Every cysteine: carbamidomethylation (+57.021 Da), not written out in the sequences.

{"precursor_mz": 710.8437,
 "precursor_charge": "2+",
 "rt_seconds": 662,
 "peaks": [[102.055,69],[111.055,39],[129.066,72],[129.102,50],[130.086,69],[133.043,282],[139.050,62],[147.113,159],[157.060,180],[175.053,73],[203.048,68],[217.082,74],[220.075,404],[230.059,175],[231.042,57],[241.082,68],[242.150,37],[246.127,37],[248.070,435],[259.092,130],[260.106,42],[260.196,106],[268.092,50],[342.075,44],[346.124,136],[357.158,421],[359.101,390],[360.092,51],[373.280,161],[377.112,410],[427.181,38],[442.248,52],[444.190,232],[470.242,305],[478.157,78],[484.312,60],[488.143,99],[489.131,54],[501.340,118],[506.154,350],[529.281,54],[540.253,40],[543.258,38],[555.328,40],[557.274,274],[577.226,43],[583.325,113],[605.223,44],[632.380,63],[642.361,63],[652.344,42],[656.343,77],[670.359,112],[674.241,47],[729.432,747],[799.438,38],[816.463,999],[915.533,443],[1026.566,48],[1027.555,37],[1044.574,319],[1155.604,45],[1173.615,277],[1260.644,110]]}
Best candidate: CSEEVSPMQLIK 99%
PTMs: only the fixed ones | Theoretical neutral mass: 1419.6738 Da | Backbone bonds with an ion: 11 of 11 | Neutral mass: 1419.673 Da | Order not shown by the fragments: none
Interpreted peaks:
102.055  imm E
129.102  y1-H2O
130.086  y1-NH3
133.043  a1
147.113  y1
217.082  int(SE)
220.075  a2
230.059  b2-H2O
241.082  int(EE-H2O)
242.150  int(QL)
248.070  b2
259.092  int(EE)
260.106  int(MQ)
260.196  y2
346.124  int(SEE)
357.158  int(PMQ)
359.101  b3-H2O
373.280  y3
377.112  b3
444.190  int(SPMQ)
470.242  int(PMQL)
478.157  a4
484.312  y4-NH3
488.143  b4-H2O
501.340  y4
506.154  b4
577.226  a5
583.325  int(PMQLI)
605.223  b5
632.380  y5
674.241  b6-H2O
729.432  y6
799.438  y7-NH3
816.463  y7
915.533  y8
1026.566  y9-H2O
1027.555  y9-NH3
1044.574  y9
1155.604  y10-H2O
1173.615  y10
1260.644  y11

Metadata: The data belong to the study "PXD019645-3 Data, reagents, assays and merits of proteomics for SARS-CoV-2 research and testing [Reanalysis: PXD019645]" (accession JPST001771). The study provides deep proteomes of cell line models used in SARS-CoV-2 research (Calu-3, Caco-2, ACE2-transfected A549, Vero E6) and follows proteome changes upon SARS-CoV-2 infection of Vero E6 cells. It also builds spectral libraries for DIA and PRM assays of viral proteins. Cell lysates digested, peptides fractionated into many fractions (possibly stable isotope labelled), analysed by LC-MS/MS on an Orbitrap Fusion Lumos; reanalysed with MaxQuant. Sample details: material: cells. The sample was digested using trypsin. Mass spectrometer used: Orbitrap Fusion Lumos.